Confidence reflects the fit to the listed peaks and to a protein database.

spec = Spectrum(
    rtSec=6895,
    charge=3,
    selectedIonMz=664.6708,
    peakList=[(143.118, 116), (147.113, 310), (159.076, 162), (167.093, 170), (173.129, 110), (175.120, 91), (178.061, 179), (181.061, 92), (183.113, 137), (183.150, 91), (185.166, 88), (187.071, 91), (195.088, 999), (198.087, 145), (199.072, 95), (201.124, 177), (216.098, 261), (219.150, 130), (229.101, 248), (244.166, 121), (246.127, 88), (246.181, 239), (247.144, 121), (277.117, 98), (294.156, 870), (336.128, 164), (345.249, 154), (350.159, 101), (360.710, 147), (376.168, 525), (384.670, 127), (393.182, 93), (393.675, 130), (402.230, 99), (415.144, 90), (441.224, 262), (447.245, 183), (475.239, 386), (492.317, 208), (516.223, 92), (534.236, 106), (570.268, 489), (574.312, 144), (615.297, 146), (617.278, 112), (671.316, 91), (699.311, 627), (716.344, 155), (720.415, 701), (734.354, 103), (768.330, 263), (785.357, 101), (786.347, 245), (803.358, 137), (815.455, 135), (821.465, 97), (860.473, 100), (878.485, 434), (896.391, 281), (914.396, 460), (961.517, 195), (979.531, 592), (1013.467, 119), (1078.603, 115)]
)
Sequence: GHVFEESQVTGTPMFVVK, 99%
Mods: none; Chemical formula: C90H138N22O27S; Error: +4.2 ppm; Intensity explained: 80%; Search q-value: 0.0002; Protein match: Elongation factor 2 (eef-2, P29691); Position in protein: 762-779; Measured neutral mass: 1990.991 Da; Order taken from the database: G1-H2, P13-M14
Annotation: 147.113 -> y1+; 246.181 -> y2+; 345.249 -> y3+; 173.129 -> y3++; 492.317 -> y4+; 720.415 -> y6+; 360.710 -> y6++; 821.465 -> y7+; 878.485 -> y8+; 979.531 -> y9+; 1078.603 -> y10+; 195.088 -> b2+; 294.156 -> b3+; 441.224 -> b4+; 570.268 -> b5+; 699.311 -> b6+; 350.159 -> b6++; 786.347 -> b7+; 393.675 -> b7++; 914.396 -> b8+; 1013.467 -> b9+; 402.230 -> y7-H2O++; 860.473 -> y8-H2O+; 961.517 -> y9-H2O+; 768.330 -> b7-H2O+; 384.670 -> b7-H2O++; 896.391 -> b8-H2O+; 167.093 -> a2+; 671.316 -> a6+; 159.076 -> internal TG; 183.113 -> internal VT-H2O; 198.087 -> internal SQ-H2O; 201.124 -> internal VT; 216.098 -> internal SQ; 219.150 -> internal VF-CO; 229.101 -> internal PM; 247.144 -> internal VF; 277.117 -> internal FE; 376.168 -> internal PMF; 475.239 -> internal PMFV

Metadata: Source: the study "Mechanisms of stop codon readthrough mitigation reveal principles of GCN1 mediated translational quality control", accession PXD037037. Organisms in this study: Caenorhabditis elegans and Homo sapiens. Cleaved with trypsin. These are HCD spectra acquired on Q Exactive HF.